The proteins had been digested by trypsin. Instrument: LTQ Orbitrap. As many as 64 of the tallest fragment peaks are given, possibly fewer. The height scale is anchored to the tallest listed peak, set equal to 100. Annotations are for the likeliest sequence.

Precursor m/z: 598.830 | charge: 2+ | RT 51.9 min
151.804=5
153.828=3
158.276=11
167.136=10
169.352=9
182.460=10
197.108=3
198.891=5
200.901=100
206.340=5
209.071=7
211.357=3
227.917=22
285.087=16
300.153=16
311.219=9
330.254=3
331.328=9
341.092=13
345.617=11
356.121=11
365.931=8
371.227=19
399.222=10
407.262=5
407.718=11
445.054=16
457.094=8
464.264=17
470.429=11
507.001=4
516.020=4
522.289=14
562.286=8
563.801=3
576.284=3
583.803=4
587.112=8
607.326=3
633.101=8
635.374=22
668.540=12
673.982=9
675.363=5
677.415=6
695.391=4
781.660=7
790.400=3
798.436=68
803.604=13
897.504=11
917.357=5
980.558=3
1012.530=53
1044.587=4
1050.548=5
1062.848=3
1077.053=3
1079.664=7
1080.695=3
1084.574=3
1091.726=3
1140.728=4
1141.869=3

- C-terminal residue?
  K = lysine.

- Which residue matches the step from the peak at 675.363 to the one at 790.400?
  The spacing comes out at 115.037. That corresponds to aspartate (D), residue mass 115.027.

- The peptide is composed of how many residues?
  It contains 10 residues.

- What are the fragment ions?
  y3+ +FIK 407.262
y4+ +D 522.289
y5+ +L 635.374
y6+ +Y 798.436
y7+ +V 897.504
y8+ +D 1012.530
b3+ +LAD 300.153
b4+ +V 399.222
b5+ +Y 562.286
b6+ +L 675.363
b7+ +D 790.400
b9+ +FI 1050.548
a4+ 371.227

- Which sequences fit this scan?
  LADVYLDFIK
Certainty: 99%

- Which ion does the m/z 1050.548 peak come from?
  Ion: b9+. m/z: 1050.548. Corresponds to the first 9 residues (LADVYLDFI), charge 1+.

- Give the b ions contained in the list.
  b3, b4, b5, b6, b7 and b9.